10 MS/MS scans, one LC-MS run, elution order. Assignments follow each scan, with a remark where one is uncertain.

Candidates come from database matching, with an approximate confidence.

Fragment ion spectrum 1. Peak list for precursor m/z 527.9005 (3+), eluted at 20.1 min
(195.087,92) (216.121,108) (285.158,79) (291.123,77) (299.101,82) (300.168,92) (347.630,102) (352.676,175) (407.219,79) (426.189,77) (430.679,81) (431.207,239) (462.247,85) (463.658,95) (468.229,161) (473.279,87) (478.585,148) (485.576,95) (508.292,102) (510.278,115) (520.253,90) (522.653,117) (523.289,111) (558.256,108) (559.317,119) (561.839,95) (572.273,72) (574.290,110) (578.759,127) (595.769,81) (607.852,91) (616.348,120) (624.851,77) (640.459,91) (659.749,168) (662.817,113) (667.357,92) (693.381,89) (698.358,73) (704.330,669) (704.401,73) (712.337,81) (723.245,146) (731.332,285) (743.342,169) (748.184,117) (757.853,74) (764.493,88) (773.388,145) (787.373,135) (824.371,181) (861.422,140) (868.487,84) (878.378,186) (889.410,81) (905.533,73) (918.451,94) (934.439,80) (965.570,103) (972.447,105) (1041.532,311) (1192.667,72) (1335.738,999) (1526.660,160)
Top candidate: REGTGTEM[+15.9949]PM[+15.9949]IGDR [tentative]
Assigned peaks:
(195.087,92)[?] (216.121,108)[?] (285.158,79)[?] (291.123,77)[?] (299.101,82)[?] (300.168,92)[?] (347.630,102)[?] (352.676,175)[y6(2+)] (407.219,79)[?] (426.189,77)[y7(2+)] (430.679,81)[b8-18(2+)] (431.207,239)[?] (462.247,85)[?] (463.658,95)[?] (468.229,161)[?] (473.279,87)[?] (478.585,148)[?] (485.576,95)[?] (508.292,102)[?] (510.278,115)[?] (520.253,90)[?] (522.653,117)[?] (523.289,111)[?] (558.256,108)[?] (559.317,119)[?] (561.839,95)[?] (572.273,72)[?] (574.290,110)[?] (578.759,127)[?] (595.769,81)[?] (607.852,91)[?] (616.348,120)[?] (624.851,77)[?] (640.459,91)[?] (659.749,168)[?] (662.817,113)[?] (667.357,92)[?] (693.381,89)[?] (698.358,73)[?] (704.330,669)[y6] (704.401,73)[?] (712.337,81)[?] (723.245,146)[?] (731.332,285)[b7] (743.342,169)[?] (748.184,117)[?] (757.853,74)[?] (764.493,88)[?] (773.388,145)[?] (787.373,135)[y7-64] (824.371,181)[?] (861.422,140)[?] (868.487,84)[?] (878.378,186)[b8] (889.410,81)[?] (905.533,73)[?] (918.451,94)[?] (934.439,80)[?] (965.570,103)[?] (972.447,105)[?] (1041.532,311)[?] (1192.667,72)[?] (1335.738,999)[?] (1526.660,160)[?]

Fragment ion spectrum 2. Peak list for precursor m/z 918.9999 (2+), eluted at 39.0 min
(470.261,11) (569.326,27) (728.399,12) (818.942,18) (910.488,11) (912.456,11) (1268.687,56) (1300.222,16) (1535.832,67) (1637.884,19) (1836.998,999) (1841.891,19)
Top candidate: SLTPAVPVESKPDKPSGK [good]
Theoretical neutral mass: 1835.9993 Da; Mass error: -7.6 ppm; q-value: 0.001; Organism: Homo sapiens
Assigned peaks:
(470.261,11)[b5] (569.326,27)[b6] (728.399,12)[y7] (818.942,18)[y16(2+)] (910.488,11)[precursor-17(2+)] (912.456,11)[?] (1268.687,56)[y12] (1300.222,16)[?] (1535.832,67)[y15] (1637.884,19)[?] (1836.998,999)[precursor] (1841.891,19)[?]

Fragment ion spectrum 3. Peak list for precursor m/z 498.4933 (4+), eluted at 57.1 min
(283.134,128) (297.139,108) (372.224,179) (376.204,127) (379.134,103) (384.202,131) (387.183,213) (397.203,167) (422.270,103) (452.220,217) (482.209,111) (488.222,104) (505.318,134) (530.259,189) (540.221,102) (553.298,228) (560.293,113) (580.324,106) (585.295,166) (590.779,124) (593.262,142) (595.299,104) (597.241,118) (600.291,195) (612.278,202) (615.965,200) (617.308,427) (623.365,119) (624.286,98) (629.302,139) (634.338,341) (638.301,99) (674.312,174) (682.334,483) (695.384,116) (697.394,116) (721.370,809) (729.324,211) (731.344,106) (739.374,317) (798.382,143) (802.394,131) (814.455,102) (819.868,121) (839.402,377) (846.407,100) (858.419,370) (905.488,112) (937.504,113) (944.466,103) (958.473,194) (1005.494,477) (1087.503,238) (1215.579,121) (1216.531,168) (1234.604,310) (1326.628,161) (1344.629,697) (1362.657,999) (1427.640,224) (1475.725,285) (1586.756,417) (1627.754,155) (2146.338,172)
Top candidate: GATASQLEEVFHSEKETK [good]
Theoretical neutral mass: 1989.9643 Da; Mass error: -10.2 ppm; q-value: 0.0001; Organism: Homo sapiens
Assigned peaks:
(283.134,128)[b4-18] (297.139,108)[?] (372.224,179)[?] (376.204,127)[?] (379.134,103)[?] (384.202,131)[int. VFH] (387.183,213)[int. EKE] (397.203,167)[?] (422.270,103)[?] (452.220,217)[?] (482.209,111)[?] (488.222,104)[?] (505.318,134)[?] (530.259,189)[?] (540.221,102)[?] (553.298,228)[?] (560.293,113)[?] (580.324,106)[?] (585.295,166)[?] (590.779,124)[?] (593.262,142)[?] (595.299,104)[?] (597.241,118)[?] (600.291,195)[?] (612.278,202)[?] (615.965,200)[?] (617.308,427)[y10(2+)] (623.365,119)[?] (624.286,98)[?] (629.302,139)[?] (634.338,341)[y5] (638.301,99)[?] (674.312,174)[?] (682.334,483)[?] (695.384,116)[?] (697.394,116)[?] (721.370,809)[y6] (729.324,211)[?] (731.344,106)[?] (739.374,317)[?] (798.382,143)[?] (802.394,131)[y13(2+)] (814.455,102)[?] (819.868,121)[?] (839.402,377)[?] (846.407,100)[?] (858.419,370)[y7] (905.488,112)[?] (937.504,113)[?] (944.466,103)[?] (958.473,194)[y17-18(2+)] (1005.494,477)[y8] (1087.503,238)[?] (1215.579,121)[y10-18] (1216.531,168)[?] (1234.604,310)[?] (1326.628,161)[?] (1344.629,697)[y11-18] (1362.657,999)[y11] (1427.640,224)[?] (1475.725,285)[y12] (1586.756,417)[y13-17] (1627.754,155)[?] (2146.338,172)[?]

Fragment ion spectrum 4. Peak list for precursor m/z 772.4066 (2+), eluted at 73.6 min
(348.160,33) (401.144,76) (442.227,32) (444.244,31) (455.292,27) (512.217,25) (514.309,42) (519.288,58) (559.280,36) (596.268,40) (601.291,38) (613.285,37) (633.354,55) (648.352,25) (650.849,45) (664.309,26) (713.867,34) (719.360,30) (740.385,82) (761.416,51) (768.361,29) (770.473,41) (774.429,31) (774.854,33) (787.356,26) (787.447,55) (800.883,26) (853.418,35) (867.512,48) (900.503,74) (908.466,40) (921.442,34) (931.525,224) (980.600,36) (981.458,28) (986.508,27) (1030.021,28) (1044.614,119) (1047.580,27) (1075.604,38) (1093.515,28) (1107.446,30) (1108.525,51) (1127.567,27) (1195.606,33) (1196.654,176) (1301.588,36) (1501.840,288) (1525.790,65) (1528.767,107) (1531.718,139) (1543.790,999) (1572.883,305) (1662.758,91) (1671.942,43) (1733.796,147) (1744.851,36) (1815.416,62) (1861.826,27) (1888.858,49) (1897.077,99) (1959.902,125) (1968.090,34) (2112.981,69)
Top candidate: DNNGVIGLLEPM[+15.9949]KK [good]
Theoretical neutral mass: 1542.8076 Da; Mass error: -5.8 ppm; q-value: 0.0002; Organism: Homo sapiens
Assigned peaks:
(348.160,33)[?] (401.144,76)[b4] (442.227,32)[?] (444.244,31)[?] (455.292,27)[y4-64] (512.217,25)[?] (514.309,42)[?] (519.288,58)[y4] (559.280,36)[?] (596.268,40)[b6-17] (601.291,38)[?] (613.285,37)[b6] (633.354,55)[?] (648.352,25)[?] (650.849,45)[?] (664.309,26)[?] (713.867,34)[?] (719.360,30)[?] (740.385,82)[?] (761.416,51)[y6] (768.361,29)[?] (770.473,41)[?] (774.429,31)[?] (774.854,33)[?] (787.356,26)[?] (787.447,55)[?] (800.883,26)[?] (853.418,35)[?] (867.512,48)[?] (900.503,74)[?] (908.466,40)[?] (921.442,34)[?] (931.525,224)[y8] (980.600,36)[?] (981.458,28)[?] (986.508,27)[?] (1030.021,28)[?] (1044.614,119)[y9] (1047.580,27)[?] (1075.604,38)[?] (1093.515,28)[?] (1107.446,30)[?] (1108.525,51)[?] (1127.567,27)[?] (1195.606,33)[?] (1196.654,176)[?] (1301.588,36)[?] (1501.840,288)[?] (1525.790,65)[?] (1528.767,107)[?] (1531.718,139)[?] (1543.790,999)[?] (1572.883,305)[?] (1662.758,91)[?] (1671.942,43)[?] (1733.796,147)[?] (1744.851,36)[?] (1815.416,62)[?] (1861.826,27)[?] (1888.858,49)[?] (1897.077,99)[?] (1959.902,125)[?] (1968.090,34)[?] (2112.981,69)[?]

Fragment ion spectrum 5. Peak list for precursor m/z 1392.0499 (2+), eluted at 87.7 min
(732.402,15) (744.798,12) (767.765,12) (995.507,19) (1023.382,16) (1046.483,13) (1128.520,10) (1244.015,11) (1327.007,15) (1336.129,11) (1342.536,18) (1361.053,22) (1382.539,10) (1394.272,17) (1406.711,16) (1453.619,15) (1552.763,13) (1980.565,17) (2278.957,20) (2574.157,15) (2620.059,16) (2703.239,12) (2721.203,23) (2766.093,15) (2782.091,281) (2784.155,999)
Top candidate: YDSGQDLDEEGM[+15.9949]NM[+15.9949]GDFDPNNIFK [tentative]
Assigned peaks:
(732.402,15)[y6] (744.798,12)[?] (767.765,12)[?] (995.507,19)[?] (1023.382,16)[b9] (1046.483,13)[?] (1128.520,10)[?] (1244.015,11)[y22-18(2+)] (1327.007,15)[?] (1336.129,11)[?] (1342.536,18)[?] (1361.053,22)[?] (1382.539,10)[?] (1394.272,17)[?] (1406.711,16)[?] (1453.619,15)[?] (1552.763,13)[?] (1980.565,17)[?] (2278.957,20)[?] (2574.157,15)[?] (2620.059,16)[y23] (2703.239,12)[?] (2721.203,23)[?] (2766.093,15)[?] (2782.091,281)[?] (2784.155,999)[?]

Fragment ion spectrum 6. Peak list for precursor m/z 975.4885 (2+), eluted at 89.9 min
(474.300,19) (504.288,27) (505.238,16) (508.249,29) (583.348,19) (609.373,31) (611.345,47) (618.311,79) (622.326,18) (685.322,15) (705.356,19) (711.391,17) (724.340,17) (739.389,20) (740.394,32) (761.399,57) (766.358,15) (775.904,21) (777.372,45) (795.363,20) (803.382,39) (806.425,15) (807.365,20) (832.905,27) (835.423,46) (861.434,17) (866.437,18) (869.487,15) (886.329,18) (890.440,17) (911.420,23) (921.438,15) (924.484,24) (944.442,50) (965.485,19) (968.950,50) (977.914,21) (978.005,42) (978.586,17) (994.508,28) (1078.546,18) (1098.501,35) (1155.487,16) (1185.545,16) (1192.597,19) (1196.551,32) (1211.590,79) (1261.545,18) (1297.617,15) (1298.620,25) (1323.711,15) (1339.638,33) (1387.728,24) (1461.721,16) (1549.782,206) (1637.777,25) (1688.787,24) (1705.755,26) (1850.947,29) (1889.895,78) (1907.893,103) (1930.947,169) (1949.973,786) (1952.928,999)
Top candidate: ALTDPIQGTEYSAESLVR [good]
Theoretical neutral mass: 1948.9742 Da; Mass error: -6.0 ppm; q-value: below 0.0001; Organism: Homo sapiens
Assigned peaks:
(474.300,19)[y4] (504.288,27)[?] (505.238,16)[?] (508.249,29)[?] (583.348,19)[?] (609.373,31)[?] (611.345,47)[b6] (618.311,79)[?] (622.326,18)[?] (685.322,15)[?] (705.356,19)[?] (711.391,17)[?] (724.340,17)[?] (739.389,20)[b7] (740.394,32)[?] (761.399,57)[?] (766.358,15)[?] (775.904,21)[?] (777.372,45)[?] (795.363,20)[?] (803.382,39)[?] (806.425,15)[?] (807.365,20)[?] (832.905,27)[y15(2+)] (835.423,46)[?] (861.434,17)[?] (866.437,18)[?] (869.487,15)[?] (886.329,18)[?] (890.440,17)[?] (911.420,23)[?] (921.438,15)[?] (924.484,24)[y8] (944.442,50)[?] (965.485,19)[?] (968.950,50)[?] (977.914,21)[?] (978.005,42)[?] (978.586,17)[?] (994.508,28)[?] (1078.546,18)[?] (1098.501,35)[?] (1155.487,16)[?] (1185.545,16)[?] (1192.597,19)[?] (1196.551,32)[?] (1211.590,79)[y11] (1261.545,18)[?] (1297.617,15)[?] (1298.620,25)[?] (1323.711,15)[?] (1339.638,33)[y12] (1387.728,24)[?] (1461.721,16)[?] (1549.782,206)[y14] (1637.777,25)[?] (1688.787,24)[?] (1705.755,26)[?] (1850.947,29)[?] (1889.895,78)[?] (1907.893,103)[?] (1930.947,169)[?] (1949.973,786)[precursor] (1952.928,999)[?]

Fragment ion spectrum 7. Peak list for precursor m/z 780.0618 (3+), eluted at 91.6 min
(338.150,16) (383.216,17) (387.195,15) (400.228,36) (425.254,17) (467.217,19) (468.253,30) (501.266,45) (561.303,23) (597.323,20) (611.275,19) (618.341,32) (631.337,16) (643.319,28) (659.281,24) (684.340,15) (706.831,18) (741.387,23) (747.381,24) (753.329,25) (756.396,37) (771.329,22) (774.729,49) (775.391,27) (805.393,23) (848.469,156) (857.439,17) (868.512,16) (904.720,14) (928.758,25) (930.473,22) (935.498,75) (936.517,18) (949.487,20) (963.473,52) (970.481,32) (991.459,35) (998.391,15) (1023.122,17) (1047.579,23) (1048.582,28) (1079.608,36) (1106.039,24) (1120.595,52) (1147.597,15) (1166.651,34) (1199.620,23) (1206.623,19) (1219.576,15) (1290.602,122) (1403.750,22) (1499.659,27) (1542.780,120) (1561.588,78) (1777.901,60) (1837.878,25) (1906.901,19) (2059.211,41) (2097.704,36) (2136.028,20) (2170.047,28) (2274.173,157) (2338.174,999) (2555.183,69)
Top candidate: KGVEFPM[+15.9949]ADLDALSPIHTPQR [good]
Theoretical neutral mass: 2337.1787 Da; Mass error: -6.5 ppm; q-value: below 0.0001; Organism: Homo sapiens
Assigned peaks:
(338.150,16)[?] (383.216,17)[?] (387.195,15)[?] (400.228,36)[y3] (425.254,17)[?] (467.217,19)[?] (468.253,30)[y8(2+)] (501.266,45)[?] (561.303,23)[b5] (597.323,20)[?] (611.275,19)[?] (618.341,32)[?] (631.337,16)[?] (643.319,28)[?] (659.281,24)[?] (684.340,15)[?] (706.831,18)[?] (741.387,23)[b7-64] (747.381,24)[?] (753.329,25)[?] (756.396,37)[?] (771.329,22)[?] (774.729,49)[?] (775.391,27)[?] (805.393,23)[b7] (848.469,156)[y7] (857.439,17)[?] (868.512,16)[?] (904.720,14)[?] (928.758,25)[?] (930.473,22)[?] (935.498,75)[y8] (936.517,18)[?] (949.487,20)[?] (963.473,52)[?] (970.481,32)[?] (991.459,35)[b9] (998.391,15)[?] (1023.122,17)[?] (1047.579,23)[?] (1048.582,28)[y9] (1079.608,36)[?] (1106.039,24)[?] (1120.595,52)[?] (1147.597,15)[?] (1166.651,34)[?] (1199.620,23)[?] (1206.623,19)[?] (1219.576,15)[b11] (1290.602,122)[b12] (1403.750,22)[?] (1499.659,27)[?] (1542.780,120)[?] (1561.588,78)[?] (1777.901,60)[y16] (1837.878,25)[?] (1906.901,19)[?] (2059.211,41)[?] (2097.704,36)[?] (2136.028,20)[y19-17] (2170.047,28)[?] (2274.173,157)[?] (2338.174,999)[precursor] (2555.183,69)[?]

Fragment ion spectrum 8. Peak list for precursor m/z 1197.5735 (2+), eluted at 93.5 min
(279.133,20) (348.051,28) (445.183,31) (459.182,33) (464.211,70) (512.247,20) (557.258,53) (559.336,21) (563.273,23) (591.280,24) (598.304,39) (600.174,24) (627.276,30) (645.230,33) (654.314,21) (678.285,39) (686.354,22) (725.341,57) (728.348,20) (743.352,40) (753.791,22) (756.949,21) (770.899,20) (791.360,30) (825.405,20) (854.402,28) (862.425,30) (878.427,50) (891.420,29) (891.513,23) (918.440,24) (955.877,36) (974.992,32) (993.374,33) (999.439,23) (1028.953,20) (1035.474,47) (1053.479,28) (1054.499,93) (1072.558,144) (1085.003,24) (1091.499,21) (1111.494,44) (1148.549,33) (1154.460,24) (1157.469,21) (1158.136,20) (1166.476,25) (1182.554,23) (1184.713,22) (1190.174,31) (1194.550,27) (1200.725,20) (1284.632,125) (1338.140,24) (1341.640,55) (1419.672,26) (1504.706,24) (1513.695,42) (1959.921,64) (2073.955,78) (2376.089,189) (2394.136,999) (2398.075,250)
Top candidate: EAAADVSVFYGPDPPTITVSSDR [good]
Theoretical neutral mass: 2393.1387 Da; Mass error: -2.6 ppm; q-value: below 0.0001; Organism: Homo sapiens
Assigned peaks:
(279.133,20)[?] (348.051,28)[?] (445.183,31)[?] (459.182,33)[?] (464.211,70)[y4] (512.247,20)[?] (557.258,53)[b6] (559.336,21)[?] (563.273,23)[y5] (591.280,24)[?] (598.304,39)[?] (600.174,24)[?] (627.276,30)[?] (645.230,33)[?] (654.314,21)[?] (678.285,39)[?] (686.354,22)[?] (725.341,57)[b8-18] (728.348,20)[?] (743.352,40)[b8] (753.791,22)[?] (756.949,21)[?] (770.899,20)[?] (791.360,30)[?] (825.405,20)[?] (854.402,28)[?] (862.425,30)[?] (878.427,50)[?] (891.420,29)[?] (891.513,23)[?] (918.440,24)[?] (955.877,36)[?] (974.992,32)[?] (993.374,33)[?] (999.439,23)[?] (1028.953,20)[?] (1035.474,47)[b10-18] (1053.479,28)[b10] (1054.499,93)[?] (1072.558,144)[y10] (1085.003,24)[?] (1091.499,21)[?] (1111.494,44)[?] (1148.549,33)[?] (1154.460,24)[?] (1157.469,21)[?] (1158.136,20)[?] (1166.476,25)[?] (1182.554,23)[?] (1184.713,22)[?] (1190.174,31)[?] (1194.550,27)[?] (1200.725,20)[?] (1284.632,125)[y12] (1338.140,24)[?] (1341.640,55)[y13] (1419.672,26)[?] (1504.706,24)[y14] (1513.695,42)[?] (1959.921,64)[?] (2073.955,78)[?] (2376.089,189)[?] (2394.136,999)[precursor] (2398.075,250)[?]

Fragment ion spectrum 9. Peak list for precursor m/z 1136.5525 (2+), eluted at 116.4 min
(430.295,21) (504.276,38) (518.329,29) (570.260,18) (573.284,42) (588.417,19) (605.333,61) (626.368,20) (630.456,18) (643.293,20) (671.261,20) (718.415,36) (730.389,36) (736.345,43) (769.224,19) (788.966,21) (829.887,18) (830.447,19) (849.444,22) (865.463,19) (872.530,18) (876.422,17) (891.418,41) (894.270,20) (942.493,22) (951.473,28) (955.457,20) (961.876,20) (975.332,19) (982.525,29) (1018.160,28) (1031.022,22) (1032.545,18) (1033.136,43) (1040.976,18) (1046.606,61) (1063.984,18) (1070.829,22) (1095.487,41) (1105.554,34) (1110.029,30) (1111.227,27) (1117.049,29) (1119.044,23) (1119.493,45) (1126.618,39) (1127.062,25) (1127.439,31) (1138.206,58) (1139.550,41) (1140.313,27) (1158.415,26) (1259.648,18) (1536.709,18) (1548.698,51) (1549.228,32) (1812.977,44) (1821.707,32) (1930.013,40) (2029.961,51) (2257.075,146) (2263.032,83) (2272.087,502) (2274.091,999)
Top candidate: SGDTVLYDM[+15.9949]EVGSALLTLESR [good]
Theoretical neutral mass: 2271.0940 Da; Mass error: -1.6 ppm; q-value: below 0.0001; Organism: Homo sapiens
Assigned peaks:
(430.295,21)[?] (504.276,38)[y4] (518.329,29)[?] (570.260,18)[?] (573.284,42)[b6] (588.417,19)[?] (605.333,61)[y5] (626.368,20)[?] (630.456,18)[?] (643.293,20)[?] (671.261,20)[?] (718.415,36)[y6] (730.389,36)[?] (736.345,43)[b7] (769.224,19)[?] (788.966,21)[?] (829.887,18)[?] (830.447,19)[?] (849.444,22)[?] (865.463,19)[?] (872.530,18)[?] (876.422,17)[?] (891.418,41)[?] (894.270,20)[?] (942.493,22)[?] (951.473,28)[?] (955.457,20)[?] (961.876,20)[?] (975.332,19)[?] (982.525,29)[?] (1018.160,28)[?] (1031.022,22)[?] (1032.545,18)[?] (1033.136,43)[?] (1040.976,18)[?] (1046.606,61)[?] (1063.984,18)[?] (1070.829,22)[?] (1095.487,41)[?] (1105.554,34)[?] (1110.029,30)[?] (1111.227,27)[?] (1117.049,29)[?] (1119.044,23)[?] (1119.493,45)[?] (1126.618,39)[?] (1127.062,25)[?] (1127.439,31)[b10] (1138.206,58)[?] (1139.550,41)[?] (1140.313,27)[?] (1158.415,26)[?] (1259.648,18)[?] (1536.709,18)[b15-18] (1548.698,51)[?] (1549.228,32)[?] (1812.977,44)[?] (1821.707,32)[?] (1930.013,40)[?] (2029.961,51)[?] (2257.075,146)[?] (2263.032,83)[?] (2272.087,502)[precursor] (2274.091,999)[?]

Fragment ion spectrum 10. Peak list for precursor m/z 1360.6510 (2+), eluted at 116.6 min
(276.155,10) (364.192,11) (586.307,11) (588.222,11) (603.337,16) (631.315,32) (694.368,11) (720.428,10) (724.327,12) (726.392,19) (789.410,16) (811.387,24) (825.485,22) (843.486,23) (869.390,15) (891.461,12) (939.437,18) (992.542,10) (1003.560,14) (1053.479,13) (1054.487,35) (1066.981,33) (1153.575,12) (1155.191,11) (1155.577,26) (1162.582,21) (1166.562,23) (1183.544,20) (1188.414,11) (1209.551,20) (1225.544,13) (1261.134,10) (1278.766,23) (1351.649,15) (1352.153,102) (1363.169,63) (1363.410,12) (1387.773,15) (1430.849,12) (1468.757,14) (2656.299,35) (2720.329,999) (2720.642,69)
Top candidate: TTSDLLLVM[+15.9949]SNLYSLNAGSLTM[+15.9949]SEK [good]
Theoretical neutral mass: 2719.3296 Da; Mass error: -15.5 ppm; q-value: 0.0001; Organism: Homo sapiens
Assigned peaks:
(276.155,10)[y2] (364.192,11)[?] (586.307,11)[?] (588.222,11)[?] (603.337,16)[?] (631.315,32)[b6] (694.368,11)[?] (720.428,10)[?] (724.327,12)[?] (726.392,19)[b7-18] (789.410,16)[?] (811.387,24)[y7] (825.485,22)[b8-18] (843.486,23)[b8] (869.390,15)[?] (891.461,12)[?] (939.437,18)[y9] (992.542,10)[?] (1003.560,14)[?] (1053.479,13)[y10] (1054.487,35)[?] (1066.981,33)[?] (1153.575,12)[?] (1155.191,11)[?] (1155.577,26)[?] (1162.582,21)[?] (1166.562,23)[y11] (1183.544,20)[?] (1188.414,11)[?] (1209.551,20)[?] (1225.544,13)[?] (1261.134,10)[?] (1278.766,23)[?] (1351.649,15)[precursor-18(2+)] (1352.153,102)[precursor-17(2+)] (1363.169,63)[?] (1363.410,12)[?] (1387.773,15)[?] (1430.849,12)[?] (1468.757,14)[?] (2656.299,35)[?] (2720.329,999)[precursor] (2720.642,69)[?]

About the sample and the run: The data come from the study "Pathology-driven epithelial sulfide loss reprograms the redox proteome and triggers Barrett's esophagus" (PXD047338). Sample from Homo sapiens. Recorded for this sample: material: esophageal biopsy. Enzyme: trypsin. Mass spectrometer used: timsTOF Pro 2.